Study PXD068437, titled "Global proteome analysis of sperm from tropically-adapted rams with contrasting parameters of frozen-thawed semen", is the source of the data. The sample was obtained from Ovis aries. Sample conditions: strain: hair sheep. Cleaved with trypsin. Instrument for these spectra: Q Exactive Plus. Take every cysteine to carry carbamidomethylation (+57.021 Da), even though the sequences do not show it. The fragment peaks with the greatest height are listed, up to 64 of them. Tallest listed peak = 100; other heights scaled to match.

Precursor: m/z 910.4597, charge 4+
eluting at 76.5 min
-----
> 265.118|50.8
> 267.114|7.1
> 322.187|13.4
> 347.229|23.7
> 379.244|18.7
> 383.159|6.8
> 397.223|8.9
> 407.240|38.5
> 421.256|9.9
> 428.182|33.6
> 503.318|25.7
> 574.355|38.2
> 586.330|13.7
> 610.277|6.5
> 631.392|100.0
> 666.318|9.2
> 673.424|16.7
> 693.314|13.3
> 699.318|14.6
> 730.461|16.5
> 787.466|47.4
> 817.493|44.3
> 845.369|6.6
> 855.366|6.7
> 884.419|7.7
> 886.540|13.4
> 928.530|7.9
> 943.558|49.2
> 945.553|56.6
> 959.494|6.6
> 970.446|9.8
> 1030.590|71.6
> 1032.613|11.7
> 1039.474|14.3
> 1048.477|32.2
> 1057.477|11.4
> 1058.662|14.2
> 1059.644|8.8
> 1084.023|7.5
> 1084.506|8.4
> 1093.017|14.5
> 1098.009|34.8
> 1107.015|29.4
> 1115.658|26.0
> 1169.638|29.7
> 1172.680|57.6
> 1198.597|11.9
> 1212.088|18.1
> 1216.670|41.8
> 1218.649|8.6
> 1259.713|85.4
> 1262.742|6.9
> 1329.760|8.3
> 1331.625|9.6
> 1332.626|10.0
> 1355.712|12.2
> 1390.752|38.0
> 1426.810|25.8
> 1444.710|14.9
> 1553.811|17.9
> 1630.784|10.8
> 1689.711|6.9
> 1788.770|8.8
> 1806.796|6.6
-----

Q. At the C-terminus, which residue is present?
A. Lysine [K].

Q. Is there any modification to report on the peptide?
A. No, none.

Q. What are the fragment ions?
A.
1030.590	y11
943.558	y10
787.466	y8
1216.670	y12
407.240	b4
574.355	y6
1098.009	b21-H2O(2+)
1048.477	b20-H2O(2+)
1107.015	b21(2+)
1426.810	y14
503.318	y5
347.229	y3
379.244	a4
1212.088	b23(2+)
673.424	y7
1444.710	b13
886.540	y9
1057.477	b20(2+)
1630.784	b15
1332.626	b12 isotope
970.446	b18(2+)
1331.625	b12
666.318	b12(2+)
397.223	internal PLW
1329.760	y13
884.419	b16(2+)

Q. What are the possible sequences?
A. LGVHPSSCHGWIIGEHGDSSVPLWSGVNVAGVSLK, very high

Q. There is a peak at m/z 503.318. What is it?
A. The peak at m/z 503.318 belongs to y5, i.e. the last 5 residues (GVSLK), charge 1+.

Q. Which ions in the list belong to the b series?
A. b4, b12, b13, b15, b16, b18, b20, b21 and b23.

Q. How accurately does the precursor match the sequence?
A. Taking 910.4598 as the calculated m/z, the error equals -0.1 ppm.

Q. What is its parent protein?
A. Lactate dehydrogenase C (LDHC, A0AC11EIN3), residues 178 to 212.